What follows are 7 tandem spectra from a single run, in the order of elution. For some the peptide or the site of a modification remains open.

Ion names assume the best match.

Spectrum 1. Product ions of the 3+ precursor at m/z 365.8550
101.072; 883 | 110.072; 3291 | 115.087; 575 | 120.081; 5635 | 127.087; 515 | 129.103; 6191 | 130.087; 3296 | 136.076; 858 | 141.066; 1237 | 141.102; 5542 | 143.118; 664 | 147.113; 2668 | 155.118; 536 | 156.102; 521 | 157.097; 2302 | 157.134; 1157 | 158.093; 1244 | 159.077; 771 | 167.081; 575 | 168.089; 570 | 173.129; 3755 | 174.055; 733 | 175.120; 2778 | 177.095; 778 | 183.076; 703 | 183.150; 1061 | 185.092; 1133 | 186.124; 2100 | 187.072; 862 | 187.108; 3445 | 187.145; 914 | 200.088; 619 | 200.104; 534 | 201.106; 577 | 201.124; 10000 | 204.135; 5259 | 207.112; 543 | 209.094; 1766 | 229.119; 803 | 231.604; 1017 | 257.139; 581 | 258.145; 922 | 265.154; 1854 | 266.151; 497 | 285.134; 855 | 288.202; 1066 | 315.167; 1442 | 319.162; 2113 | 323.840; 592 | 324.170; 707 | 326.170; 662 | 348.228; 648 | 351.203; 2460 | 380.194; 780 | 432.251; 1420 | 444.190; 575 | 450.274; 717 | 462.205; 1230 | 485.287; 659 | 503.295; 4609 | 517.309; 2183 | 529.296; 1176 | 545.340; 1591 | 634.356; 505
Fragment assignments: y(1)-H2O = 129.103, Imm-F = 120.081, y(2) = 204.135, y(2)-NH3 = 187.108, y(1)-NH3 = 130.087, y(1) = 147.113, y(3) = 351.203, b(1) = 186.124, b(2) = 315.167, b(3) = 462.205, b(3) 2+ = 231.604, y(4) = 450.274, b(3)-H2O = 444.190, y(6) = 634.356
Suggested sequence: (cam)-KEM(ox)PSVFGK
ID confidence: outside chance
Other possibilities: K(cam)EM(ox)PSVFGK - outside chance; KE(cam)M(ox)PSVFGK - outside chance

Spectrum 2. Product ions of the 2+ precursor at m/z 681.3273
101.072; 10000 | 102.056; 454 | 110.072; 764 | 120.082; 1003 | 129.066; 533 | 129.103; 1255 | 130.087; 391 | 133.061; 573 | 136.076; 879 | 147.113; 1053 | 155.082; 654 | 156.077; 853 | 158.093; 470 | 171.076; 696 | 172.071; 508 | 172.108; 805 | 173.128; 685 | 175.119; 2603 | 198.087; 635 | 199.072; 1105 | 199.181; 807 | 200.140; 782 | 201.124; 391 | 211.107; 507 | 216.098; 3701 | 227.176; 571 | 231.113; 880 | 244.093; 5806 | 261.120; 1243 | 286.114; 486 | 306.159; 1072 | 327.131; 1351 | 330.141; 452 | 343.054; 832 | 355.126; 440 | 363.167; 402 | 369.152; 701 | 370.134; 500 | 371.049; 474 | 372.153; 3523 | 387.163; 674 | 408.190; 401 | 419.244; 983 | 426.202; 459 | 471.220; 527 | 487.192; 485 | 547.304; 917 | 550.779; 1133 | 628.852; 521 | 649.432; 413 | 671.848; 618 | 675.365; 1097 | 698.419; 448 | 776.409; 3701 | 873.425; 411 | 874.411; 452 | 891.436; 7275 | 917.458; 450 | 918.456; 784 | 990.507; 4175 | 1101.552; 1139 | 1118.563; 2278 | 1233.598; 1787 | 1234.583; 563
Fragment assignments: a(1) = 101.072, y(7) = 891.436, b(2) = 244.093, y(8) = 990.507, a(2) = 216.098, y(6) = 776.409, b(3) = 372.153, y(1) = 175.119, y(9) = 1118.563, y(10) = 1233.598, y(9)-H2O 2+ = 550.779, y(5) = 675.365, y(2) = 306.159, y(3) = 419.244, y(4) = 547.304, b(1) = 129.066, b(4) = 471.220, y(1)-NH3 = 158.093, y(7)-NH3 = 874.411, b(3)-NH3 = 355.126, y(7)-H2O = 873.425
Suggested sequence: (cam)-ADQVDTQQLMR
ID confidence: probable
Mass error: -0.3 ppm; Bond coverage: 10 of 10; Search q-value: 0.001

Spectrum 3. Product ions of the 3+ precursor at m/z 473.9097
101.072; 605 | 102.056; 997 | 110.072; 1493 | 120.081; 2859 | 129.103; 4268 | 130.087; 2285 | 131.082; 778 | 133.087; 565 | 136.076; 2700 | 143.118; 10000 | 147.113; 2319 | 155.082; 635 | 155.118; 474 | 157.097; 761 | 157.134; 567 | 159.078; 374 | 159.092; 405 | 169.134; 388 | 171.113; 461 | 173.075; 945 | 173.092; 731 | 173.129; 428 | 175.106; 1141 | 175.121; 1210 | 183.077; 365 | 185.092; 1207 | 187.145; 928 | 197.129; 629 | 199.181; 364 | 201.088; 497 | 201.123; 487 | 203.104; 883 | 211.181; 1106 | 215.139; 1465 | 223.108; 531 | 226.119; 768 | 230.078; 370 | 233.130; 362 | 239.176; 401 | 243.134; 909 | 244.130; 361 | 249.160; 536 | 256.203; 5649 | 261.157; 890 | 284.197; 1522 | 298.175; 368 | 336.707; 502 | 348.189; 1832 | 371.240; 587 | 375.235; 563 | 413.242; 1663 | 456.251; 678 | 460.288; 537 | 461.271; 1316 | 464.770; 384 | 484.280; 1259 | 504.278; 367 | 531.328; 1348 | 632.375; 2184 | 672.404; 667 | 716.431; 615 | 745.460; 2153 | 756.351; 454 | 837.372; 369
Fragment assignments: a(1) = 143.118, a(2) = 256.203, y(1)-H2O = 129.103, y(1) = 147.113, y(1)-NH3 = 130.087, y(3) = 348.189, b(3) = 413.242, b(2) = 284.197, internal IE-CO = 215.139, y(4) = 461.271, b(4) = 484.280, Imm-E = 102.056, internal IE = 243.134, y(2) = 261.157, y(2) 2+ = 131.082, internal EA-CO = 173.092, internal EA = 201.088, internal LS = 201.123, b(1) = 171.113, internal LS-CO = 173.129, internal DN = 230.078, y(7) = 837.372, internal EA-H2O = 183.077, y(2)-NH3 = 244.130
Suggested sequence: (cam)-LIEAVDNM(ox)LSNK
ID confidence: probable
Mass error: -0.2 ppm; Bond coverage: 9 of 11; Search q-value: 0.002

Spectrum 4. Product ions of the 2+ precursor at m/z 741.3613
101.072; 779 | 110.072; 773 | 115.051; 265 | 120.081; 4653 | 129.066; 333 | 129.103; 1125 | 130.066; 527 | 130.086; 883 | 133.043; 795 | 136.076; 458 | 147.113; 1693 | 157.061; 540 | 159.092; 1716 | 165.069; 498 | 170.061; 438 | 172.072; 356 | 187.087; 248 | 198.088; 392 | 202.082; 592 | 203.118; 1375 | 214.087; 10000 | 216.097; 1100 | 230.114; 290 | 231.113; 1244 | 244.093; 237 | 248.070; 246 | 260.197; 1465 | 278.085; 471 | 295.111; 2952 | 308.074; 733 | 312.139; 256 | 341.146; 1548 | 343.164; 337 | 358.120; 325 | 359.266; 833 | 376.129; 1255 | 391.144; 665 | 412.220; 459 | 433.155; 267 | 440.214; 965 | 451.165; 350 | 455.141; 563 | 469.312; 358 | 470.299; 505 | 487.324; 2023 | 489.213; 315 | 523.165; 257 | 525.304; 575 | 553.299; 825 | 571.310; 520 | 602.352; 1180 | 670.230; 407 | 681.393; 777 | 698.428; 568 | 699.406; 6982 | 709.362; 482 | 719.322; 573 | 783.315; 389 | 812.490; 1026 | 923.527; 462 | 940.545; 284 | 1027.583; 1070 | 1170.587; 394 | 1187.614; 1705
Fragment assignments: y(6) = 699.406, Imm-F = 120.081, b(2) = 295.111, y(4) = 487.324, y(10) = 1187.614, y(1) = 147.113, internal PN(deam)Q = 341.146, y(2) = 260.197, internal C(cam)SQ = 376.129, b(2)-CH4SO = 231.113, y(5) = 602.352, y(1)-H2O = 129.103, internal SQ = 216.097, y(9) = 1027.583, y(7) = 812.490, internal PN(deam)QV = 440.214, y(1)-NH3 = 130.086, y(3) = 359.266, internal PN(deam)QVL = 553.299, Imm-C(cam) = 133.043, Imm-Q = 101.072, internal M(ox)C(cam) = 308.074, b(3)-CH4SO = 391.144, b(6)-CH4SO = 719.322, b(3) = 455.141, y(4)-NH3 = 470.299, precursor-CH4SO 2+ = 709.362, y(8)-NH3 = 923.527, b(5) = 670.230, y(10)-NH3 = 1170.587, internal SQ-H2O = 198.088, b(6) = 783.315, y(4)-H2O = 469.312, internal N(deam)QV = 343.164, internal C(cam)SQ-H2O = 358.120, internal C(cam)SQL = 489.213, y(8) = 940.545, internal M(ox)C(cam)SQ = 523.165, internal C(cam)S = 248.070, internal N(deam)Q = 244.093
Suggested sequence: FM(ox)C(cam)SQLPN(deam)QVLK
ID confidence: secure
Mass error: +1.8 ppm; Bond coverage: 10 of 11; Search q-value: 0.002

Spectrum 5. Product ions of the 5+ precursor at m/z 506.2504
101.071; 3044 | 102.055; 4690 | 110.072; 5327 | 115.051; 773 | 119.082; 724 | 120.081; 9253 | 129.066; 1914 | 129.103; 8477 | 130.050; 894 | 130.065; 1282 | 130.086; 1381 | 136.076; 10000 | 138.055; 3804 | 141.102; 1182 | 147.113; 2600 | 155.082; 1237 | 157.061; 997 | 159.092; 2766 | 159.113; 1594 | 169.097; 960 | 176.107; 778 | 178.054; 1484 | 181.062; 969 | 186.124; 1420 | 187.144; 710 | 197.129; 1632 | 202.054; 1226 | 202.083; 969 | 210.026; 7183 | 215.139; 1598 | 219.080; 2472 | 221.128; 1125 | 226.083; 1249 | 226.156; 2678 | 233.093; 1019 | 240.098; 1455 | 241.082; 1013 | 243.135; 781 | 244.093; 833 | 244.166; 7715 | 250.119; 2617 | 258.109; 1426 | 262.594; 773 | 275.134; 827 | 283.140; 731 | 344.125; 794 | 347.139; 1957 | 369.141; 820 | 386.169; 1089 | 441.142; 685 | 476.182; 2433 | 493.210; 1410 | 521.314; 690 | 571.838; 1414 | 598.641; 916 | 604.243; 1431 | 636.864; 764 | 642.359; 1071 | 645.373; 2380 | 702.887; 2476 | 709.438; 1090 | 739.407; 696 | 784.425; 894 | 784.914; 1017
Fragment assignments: Imm-Y = 136.076, Imm-F = 120.081, y(1)-H2O = 129.103, y(2) = 244.166, Imm-H = 110.072, Imm-E = 102.055, Imm-Q = 101.071, y(2)-H2O = 226.156, y(1) = 147.113, y(11) 2+ = 702.887, b(2) = 219.080, b(4) = 476.182, y(10) 2+ = 645.373, b(3) = 347.139, internal LE-CO = 215.139, internal QE-H2O = 240.098, b(5) = 604.243, internal QE = 258.109, y(9) 2+ = 571.838, y(1)-NH3 = 130.086, internal EN-H2O = 226.083, b(2)-CH4SO = 155.082, y(6) = 709.438, internal QEQ = 386.169, y(12) 2+ = 784.425, internal EN = 244.093, internal LE = 243.135, y(10)-NH3 2+ = 636.864, b(3)-CH4SO = 283.140, y(8) 2+ = 521.314
Suggested sequence: AM(ox)QEQLENYDFTK(cam)FHSLKPK
ID confidence: uncertain
Other possibilities: AM(ox)QEQLENYDFTKFH(cam)SLKPK - outside chance

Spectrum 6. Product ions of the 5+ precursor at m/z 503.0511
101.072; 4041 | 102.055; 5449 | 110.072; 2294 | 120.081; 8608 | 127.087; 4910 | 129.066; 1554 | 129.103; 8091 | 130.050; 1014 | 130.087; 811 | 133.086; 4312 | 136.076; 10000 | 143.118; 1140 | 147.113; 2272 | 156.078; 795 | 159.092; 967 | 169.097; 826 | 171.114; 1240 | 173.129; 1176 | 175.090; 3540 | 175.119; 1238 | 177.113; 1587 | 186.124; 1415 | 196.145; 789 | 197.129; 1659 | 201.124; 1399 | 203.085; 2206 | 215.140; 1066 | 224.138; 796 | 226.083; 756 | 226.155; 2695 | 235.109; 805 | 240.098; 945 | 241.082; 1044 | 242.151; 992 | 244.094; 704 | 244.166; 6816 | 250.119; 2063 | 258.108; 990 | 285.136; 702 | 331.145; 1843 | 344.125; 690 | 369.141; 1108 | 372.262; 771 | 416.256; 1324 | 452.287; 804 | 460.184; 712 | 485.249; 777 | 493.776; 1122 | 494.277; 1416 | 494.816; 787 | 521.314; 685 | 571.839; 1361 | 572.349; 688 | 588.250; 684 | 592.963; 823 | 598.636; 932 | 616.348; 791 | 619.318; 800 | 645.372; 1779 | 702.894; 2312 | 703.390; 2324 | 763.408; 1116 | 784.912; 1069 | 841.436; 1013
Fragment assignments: Imm-Y = 136.076, Imm-F = 120.081, y(1)-H2O = 129.103, y(2) = 244.166, Imm-E = 102.055, Imm-Q = 101.072, a(2) = 175.090, y(2)-H2O = 226.155, y(11) 2+ isotope = 703.390, y(11) 2+ = 702.894, Imm-H = 110.072, y(1) = 147.113, b(2) = 203.085, b(3) = 331.145, y(10) 2+ = 645.372, y(9) 2+ = 571.839, y(13) 2+ = 841.436, y(1)-NH3 = 130.087, y(3) = 372.262, b(4) = 460.184, y(8) 2+ = 521.314, b(5) = 588.250
Suggested sequence: AMQEQLENYDFTKFH(cam)SLKPK
ID confidence: uncertain
Other possibilities: AMQEQLENYDFTK(cam)FHSLKPK - outside chance

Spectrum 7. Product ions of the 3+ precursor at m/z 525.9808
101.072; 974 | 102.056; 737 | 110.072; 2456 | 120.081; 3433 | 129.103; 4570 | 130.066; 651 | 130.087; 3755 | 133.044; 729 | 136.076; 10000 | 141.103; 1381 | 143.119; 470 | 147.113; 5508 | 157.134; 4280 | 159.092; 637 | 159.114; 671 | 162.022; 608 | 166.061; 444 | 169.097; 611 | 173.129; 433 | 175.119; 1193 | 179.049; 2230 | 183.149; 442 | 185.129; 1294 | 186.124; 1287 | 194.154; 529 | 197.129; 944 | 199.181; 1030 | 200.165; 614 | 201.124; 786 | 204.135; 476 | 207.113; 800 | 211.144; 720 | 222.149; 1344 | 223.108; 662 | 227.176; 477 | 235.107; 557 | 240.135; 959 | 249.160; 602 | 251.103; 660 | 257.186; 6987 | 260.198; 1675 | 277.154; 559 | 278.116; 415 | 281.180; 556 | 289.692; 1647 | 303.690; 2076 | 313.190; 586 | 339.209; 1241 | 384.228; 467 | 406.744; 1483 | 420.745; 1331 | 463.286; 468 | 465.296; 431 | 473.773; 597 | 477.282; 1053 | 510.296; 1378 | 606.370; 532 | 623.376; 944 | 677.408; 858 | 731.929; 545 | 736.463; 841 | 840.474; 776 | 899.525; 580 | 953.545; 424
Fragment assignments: Imm-Y = 136.076, y(1) = 147.113, y(1)-H2O = 129.103, a(2) = 157.134, y(1)-NH3 = 130.087, Imm-H = 110.072, b(5) 2+ = 303.690, y(2) = 260.198, y(4) = 510.296, b(7) 2+ = 420.745, b(2) = 185.129, b(6) 2+ = 339.209, b(8) 2+ = 477.282, internal II-CO = 199.181, y(5) = 623.376, b(6) = 677.408, y(6) = 736.463, internal AY-CO = 207.113, internal IS = 201.124, b(7) = 840.474, internal SY-CO = 223.108, internal SY = 251.103, internal YI-CO = 249.160, y(7) = 899.525, internal YI = 277.154, internal AY = 235.107, y(12) 2+ = 731.929, b(5) = 606.370, internal II = 227.176, internal IS-CO = 173.129, b(8) = 953.545
Suggested sequence: LAKVH(cam)AYIISYLK
ID confidence: uncertain
Other possibilities: LAK(cam)VHAYIISYLK - outside chance

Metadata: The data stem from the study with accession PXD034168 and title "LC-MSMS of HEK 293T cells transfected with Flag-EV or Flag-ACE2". The biological source of the sample is Homo sapiens. Recorded for this sample: strain: HEK293T; material: cell lysate; genotype: Flag empty vector; treatment: bait: none (Flag empty vector control); extract: anti-FLAG M2 immunoprecipitation, whole gel lane. The protease used was trypsin. The mass spectrometer used was Q Exactive HF, with HCD as the fragmentation method.